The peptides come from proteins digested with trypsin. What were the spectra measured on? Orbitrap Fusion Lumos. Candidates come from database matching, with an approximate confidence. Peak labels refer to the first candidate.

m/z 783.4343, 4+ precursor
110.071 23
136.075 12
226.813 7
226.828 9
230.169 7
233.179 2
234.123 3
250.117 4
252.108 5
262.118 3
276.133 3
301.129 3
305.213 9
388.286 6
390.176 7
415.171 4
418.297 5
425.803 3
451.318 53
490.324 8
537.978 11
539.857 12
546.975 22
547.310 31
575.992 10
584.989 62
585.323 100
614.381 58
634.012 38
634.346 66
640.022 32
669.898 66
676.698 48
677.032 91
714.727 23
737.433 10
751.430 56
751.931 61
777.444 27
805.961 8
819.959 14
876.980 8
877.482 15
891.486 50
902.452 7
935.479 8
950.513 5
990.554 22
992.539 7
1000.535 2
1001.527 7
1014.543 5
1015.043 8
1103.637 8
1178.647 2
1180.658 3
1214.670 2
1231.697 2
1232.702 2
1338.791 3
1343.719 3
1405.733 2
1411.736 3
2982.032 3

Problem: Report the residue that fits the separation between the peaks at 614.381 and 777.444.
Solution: A gap of 163.063 fits tyrosine (Y), residue mass 163.063.

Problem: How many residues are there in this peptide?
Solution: 17 residues.

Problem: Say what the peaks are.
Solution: y1 +K[TMTpro] 451.318; y2 +Y 614.381; y3 +Y 777.444; y4 +N 891.486; y5 +V 990.554; y6 +L 1103.637; y7 +Q 1231.697; b1 +[TMTpro]-L 418.297; b2++ +K[TMTpro] 425.803; b3++ +E 490.324; b4++ +V 539.857; b6 +ME 1338.791; b6++ 669.898; b7++ +Y 751.430; b8++ +H 819.959; b8+++ 546.975; b9++ +N 876.980; b9+++ 584.989; b10++ +F 950.513; b10+++ 634.012; b11++ +Q 1014.543; b11+++ 676.698; y7-NH3 1214.670; internal NF-CO 234.123; internal HN 252.108; internal NF 262.118; internal FQ 276.133; internal YH 301.129; internal NFQ 390.176; internal YHN 415.171; Imm-H 110.071; Imm-Y 136.075; intact tag 305.213; b8+++ 13C 547.310; b9+++ 13C 585.323; b10+++ 13C 634.346; b11+++ 13C 677.032; b7++ 13C 751.931; b9++ 13C 877.482; b11++ 13C 1015.043; y7 13C 1232.702

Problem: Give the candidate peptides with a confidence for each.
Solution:
* [TMTpro]-LK[TMTpro]EVMEYHNFQLVNYYK[TMTpro] [very strong]

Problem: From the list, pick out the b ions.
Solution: b1, b2, b3, b4, b6, b7, b8, b9, b10 and b11.